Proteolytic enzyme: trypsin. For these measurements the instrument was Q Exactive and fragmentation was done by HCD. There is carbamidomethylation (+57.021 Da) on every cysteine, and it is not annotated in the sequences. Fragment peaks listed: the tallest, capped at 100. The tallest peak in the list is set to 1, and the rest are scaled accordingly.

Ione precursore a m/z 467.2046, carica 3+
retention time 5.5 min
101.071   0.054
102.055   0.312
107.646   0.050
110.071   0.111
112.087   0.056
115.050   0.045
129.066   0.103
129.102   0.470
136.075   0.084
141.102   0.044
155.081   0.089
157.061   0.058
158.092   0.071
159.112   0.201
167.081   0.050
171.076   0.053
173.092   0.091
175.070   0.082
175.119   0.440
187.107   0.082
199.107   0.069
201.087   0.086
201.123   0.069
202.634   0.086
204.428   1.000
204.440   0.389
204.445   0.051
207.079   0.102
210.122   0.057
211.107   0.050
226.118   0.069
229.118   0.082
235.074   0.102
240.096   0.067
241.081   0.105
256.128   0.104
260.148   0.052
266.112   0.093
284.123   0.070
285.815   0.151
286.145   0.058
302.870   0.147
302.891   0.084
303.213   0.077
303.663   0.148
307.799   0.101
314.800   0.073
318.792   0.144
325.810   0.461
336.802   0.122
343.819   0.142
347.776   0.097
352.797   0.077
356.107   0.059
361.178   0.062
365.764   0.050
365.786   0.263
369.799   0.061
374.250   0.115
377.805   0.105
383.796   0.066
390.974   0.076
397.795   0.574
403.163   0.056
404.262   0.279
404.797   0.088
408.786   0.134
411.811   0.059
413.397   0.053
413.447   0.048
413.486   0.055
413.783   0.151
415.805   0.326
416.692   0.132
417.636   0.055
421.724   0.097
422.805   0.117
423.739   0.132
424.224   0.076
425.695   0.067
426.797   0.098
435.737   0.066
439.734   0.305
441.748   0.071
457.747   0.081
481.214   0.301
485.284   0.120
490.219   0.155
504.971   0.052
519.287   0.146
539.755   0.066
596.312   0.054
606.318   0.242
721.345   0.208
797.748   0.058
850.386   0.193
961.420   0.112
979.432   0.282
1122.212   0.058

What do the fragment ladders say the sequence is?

The 3+ precursor ion, m/z 467.2046, has neutral mass 1398.592 Da.

Here is the y series, read from the C-terminus and starting from water plus a proton (19.018):
y1 175.119: +156.101 = R
y2 303.213: +128.094 = K
y3 404.262: +101.049 = T
y4 519.287: +115.025 = D
y5 606.318: +87.031 = S
y6 721.345: +115.027 = D
y7 850.386: +129.041 = E
y8 979.432: +129.046 = E
What is left from the last y ion to MH+: 420.17 = a gap, left open

What the steps support is <420.17>EEDSDTKR; they leave the rest open.

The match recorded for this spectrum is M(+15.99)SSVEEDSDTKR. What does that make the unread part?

- M(+15.99)SSV: calculated 420.168, observed 420.17
Its calculated mass is 1398.593 Da, and the precursor gives 1398.592.

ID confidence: 99%
Matched peaks: imm. E = 102.06; imm. R-17 = 112.09; y1-17 = 158.09; b2-64 = 171.08; y1 = 175.12; y3^2+ = 202.63; a2 = 207.08; b2 = 235.07; y4^2+ = 260.15; y2 = 303.21; y5^2+ = 303.66; y6^2+ = 361.18; b4-18 = 403.16; y3 = 404.26; y7-18^2+ = 416.69; y7^2+ = 425.70; y8-18^2+ = 481.21; y8^2+ = 490.22; y4 = 519.29; y9^2+ = 539.76; y5 = 606.32; y6 = 721.35; y7 = 850.39; y8-18 = 961.42; y8 = 979.43